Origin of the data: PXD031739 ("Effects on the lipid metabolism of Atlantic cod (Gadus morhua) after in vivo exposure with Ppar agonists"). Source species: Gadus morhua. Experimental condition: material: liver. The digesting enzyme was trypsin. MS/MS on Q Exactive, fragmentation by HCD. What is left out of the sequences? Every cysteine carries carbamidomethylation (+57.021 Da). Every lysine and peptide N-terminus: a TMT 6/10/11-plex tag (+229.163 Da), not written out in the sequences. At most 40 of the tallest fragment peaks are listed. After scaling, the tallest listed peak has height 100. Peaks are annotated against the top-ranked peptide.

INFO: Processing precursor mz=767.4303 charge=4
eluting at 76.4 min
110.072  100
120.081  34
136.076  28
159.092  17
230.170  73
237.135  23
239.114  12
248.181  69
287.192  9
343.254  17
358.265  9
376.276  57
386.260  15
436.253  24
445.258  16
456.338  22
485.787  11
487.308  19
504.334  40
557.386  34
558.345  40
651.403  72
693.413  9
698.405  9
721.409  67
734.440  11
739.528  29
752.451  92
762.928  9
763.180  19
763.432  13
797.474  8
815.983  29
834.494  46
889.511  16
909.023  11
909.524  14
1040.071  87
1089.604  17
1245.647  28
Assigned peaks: 110.072 is immonium H; 120.081 is immonium F; 136.076 is immonium Y; 159.092 is immonium W; 230.170 is intact tag; 237.135 is int(VH); 239.114 is int(HT); 287.192 is b1; 358.265 is a2; 376.276 is y1; 386.260 is b2; 436.253 is y5-H2O²⁺; 445.258 is y5²⁺; 485.787 is y6-H2O²⁺; 487.308 is b3; 504.334 is y2; 558.345 is b4; 651.403 is y3; 693.413 is b10-NH3²⁺; 698.405 is int(PGKGE); 721.409 is b5; 734.440 is y4-H2O; 752.451 is y4; 762.928 is precursor-H2O⁴⁺; 763.180 is precursor-NH3⁴⁺; 763.432 is precursor-NH3⁴⁺ M+1; 797.474 is int(PGKGEV); 815.983 is b12²⁺; 834.494 is b6; 889.511 is y5; 909.023 is b13²⁺; 909.524 is b13²⁺ M+1; 1040.071 is b15²⁺; 1089.604 is b16²⁺
First choice: GVTAYLPGKGEVWFDVHTFQK
Estimated confidence: very strong, 99%
PTMs: only the fixed ones
Molecular formula: C137[13C]12H223N30[15N]3O36
Calculated mass: 3065.6947 Da
Matched intensity: 84%